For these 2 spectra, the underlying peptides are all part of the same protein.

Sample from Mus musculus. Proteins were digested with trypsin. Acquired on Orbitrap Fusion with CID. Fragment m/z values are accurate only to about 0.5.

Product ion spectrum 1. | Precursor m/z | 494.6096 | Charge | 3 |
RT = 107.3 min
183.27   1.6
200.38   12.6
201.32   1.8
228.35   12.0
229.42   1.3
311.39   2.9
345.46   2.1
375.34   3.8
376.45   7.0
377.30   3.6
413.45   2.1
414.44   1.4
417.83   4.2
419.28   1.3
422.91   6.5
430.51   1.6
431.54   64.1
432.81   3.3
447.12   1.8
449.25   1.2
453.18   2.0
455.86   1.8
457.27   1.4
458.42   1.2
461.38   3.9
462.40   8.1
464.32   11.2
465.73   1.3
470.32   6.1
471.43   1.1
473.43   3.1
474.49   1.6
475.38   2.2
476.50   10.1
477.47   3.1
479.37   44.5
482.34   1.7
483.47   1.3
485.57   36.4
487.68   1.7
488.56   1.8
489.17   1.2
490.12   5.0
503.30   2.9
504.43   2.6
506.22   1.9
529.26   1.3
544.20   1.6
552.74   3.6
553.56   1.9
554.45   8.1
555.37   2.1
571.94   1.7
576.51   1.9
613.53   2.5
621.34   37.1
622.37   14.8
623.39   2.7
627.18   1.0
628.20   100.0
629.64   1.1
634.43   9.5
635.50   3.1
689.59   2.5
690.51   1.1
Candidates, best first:
* NIFEK[TMT6plex]PFMAR (prob. 0.95)
Fragment assignments: 621.34 [y5] | 311.39 [y5++] | 490.12 [y6++] | 554.45 [y7++] | 628.20 [y8++] | 228.35 [b2] | 375.34 [b3] | 431.54 [b5++] | 200.38 [a2] | 476.50 [a4] | 622.37 [y5 iso1]

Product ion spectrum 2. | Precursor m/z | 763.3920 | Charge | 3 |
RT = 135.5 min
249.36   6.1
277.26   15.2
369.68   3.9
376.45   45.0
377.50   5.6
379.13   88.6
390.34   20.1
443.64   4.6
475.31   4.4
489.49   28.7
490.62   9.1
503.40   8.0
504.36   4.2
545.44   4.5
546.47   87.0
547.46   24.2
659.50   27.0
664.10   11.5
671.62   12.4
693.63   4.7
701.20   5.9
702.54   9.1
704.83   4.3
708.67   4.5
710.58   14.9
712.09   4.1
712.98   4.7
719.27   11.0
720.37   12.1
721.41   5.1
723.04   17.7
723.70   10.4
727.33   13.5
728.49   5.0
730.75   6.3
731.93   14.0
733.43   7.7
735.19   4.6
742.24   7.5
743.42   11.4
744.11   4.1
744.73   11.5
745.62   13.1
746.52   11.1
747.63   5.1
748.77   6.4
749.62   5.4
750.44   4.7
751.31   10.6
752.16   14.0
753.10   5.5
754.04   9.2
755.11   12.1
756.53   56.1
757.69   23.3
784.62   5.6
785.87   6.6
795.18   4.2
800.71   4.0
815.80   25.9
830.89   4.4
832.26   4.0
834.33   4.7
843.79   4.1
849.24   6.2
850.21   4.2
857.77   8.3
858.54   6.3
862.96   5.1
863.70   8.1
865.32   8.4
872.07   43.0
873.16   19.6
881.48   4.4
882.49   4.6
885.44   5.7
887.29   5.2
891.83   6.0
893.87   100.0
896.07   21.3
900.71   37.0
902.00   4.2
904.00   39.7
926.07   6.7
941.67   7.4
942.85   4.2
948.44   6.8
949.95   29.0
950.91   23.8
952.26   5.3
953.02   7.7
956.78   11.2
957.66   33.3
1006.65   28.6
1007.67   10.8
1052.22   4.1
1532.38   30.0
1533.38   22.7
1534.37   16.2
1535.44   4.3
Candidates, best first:
* FELLGC[Carbamidomethyl]ELHGC[Carbamidomethyl]SEPLGLK[TMT6plex] (prob. 0.99)
Fragment assignments: 376.45 [y1] | 489.49 [y2] | 546.47 [y3] | 659.50 [y4] | 756.53 [y5] | 379.13 [y5++] | 664.10 [y10++] | 865.32 [y13++] | 893.87 [y14++] | 949.95 [y15++] | 1006.65 [y16++] | 671.62 [y16+++] | 277.26 [b2] | 390.34 [b3] | 503.40 [b4] | 720.37 [b6] | 815.80 [b14++] | 872.07 [b15++] | 900.71 [b16++] | 249.36 [a2] | 702.54 [b12++ or b6-H2O] | 377.50 [y1 iso1] | 490.62 [y2 iso1] | 547.46 [y3 iso1] | 721.41 [b6 iso1]

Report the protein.
Lactadherin (Mfge8, P21956).

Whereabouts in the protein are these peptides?
FELLGCELHGCSEPLGLK (298-315), NIFEKPFMAR (432-441).

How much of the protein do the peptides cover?
28/463 residues (6%).